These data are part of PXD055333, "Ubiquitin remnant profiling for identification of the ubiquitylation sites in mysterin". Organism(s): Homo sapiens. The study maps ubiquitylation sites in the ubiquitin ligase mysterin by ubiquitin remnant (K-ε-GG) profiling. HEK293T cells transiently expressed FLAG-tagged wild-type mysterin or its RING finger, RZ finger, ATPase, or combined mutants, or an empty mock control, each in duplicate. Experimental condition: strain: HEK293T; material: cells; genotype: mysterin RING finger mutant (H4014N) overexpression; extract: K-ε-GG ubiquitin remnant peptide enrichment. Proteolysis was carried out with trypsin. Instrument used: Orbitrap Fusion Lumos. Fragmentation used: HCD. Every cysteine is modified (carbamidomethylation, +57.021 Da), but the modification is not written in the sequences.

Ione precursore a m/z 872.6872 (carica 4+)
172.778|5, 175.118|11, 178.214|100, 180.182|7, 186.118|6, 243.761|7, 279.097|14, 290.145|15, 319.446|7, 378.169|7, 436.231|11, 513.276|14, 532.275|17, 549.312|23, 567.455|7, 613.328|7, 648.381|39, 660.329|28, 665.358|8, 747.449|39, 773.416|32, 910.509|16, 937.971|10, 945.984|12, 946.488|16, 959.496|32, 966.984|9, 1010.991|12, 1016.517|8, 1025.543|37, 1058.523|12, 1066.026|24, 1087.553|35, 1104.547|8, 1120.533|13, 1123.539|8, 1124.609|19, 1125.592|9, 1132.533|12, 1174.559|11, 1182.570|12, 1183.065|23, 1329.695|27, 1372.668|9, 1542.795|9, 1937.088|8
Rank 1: GAHGIIVVYDVTDQESFNNVK[+114.0429]QWLQEIDR (0.99)
Chemical formula: C154H235N43O50 | Error: +0.8 ppm | Intensity explained: 67% | Protein match: Ras-related protein Rab-1A (RAB1A, P62820) | Order not shown by the fragments: G1-I5, D13-E15, S16-N18, N19-V20, E26-I27
Identified fragments: y1 = 175.118, internal YD = 279.097, y2 = 290.145, internal VYD = 378.169, b5 = 436.231, b10^2+ = 513.276, y4 = 532.275, b6 = 549.312, b12^2+ = 613.328, b7 = 648.381, y5 = 660.329, y9^2+ = 665.358, b8 = 747.449, y6 = 773.416, b9 = 910.509, y14^2+ = 945.984, y14^2+ isotope = 946.488, y7 = 959.496, b10 = 1025.543, y16-NH3^2+ = 1066.026, y8 = 1087.553, y17-NH3^2+ = 1123.539, b11 = 1124.609, y18^2+ = 1182.570, y18^2+ isotope = 1183.065, y9 = 1329.695, y11 = 1542.795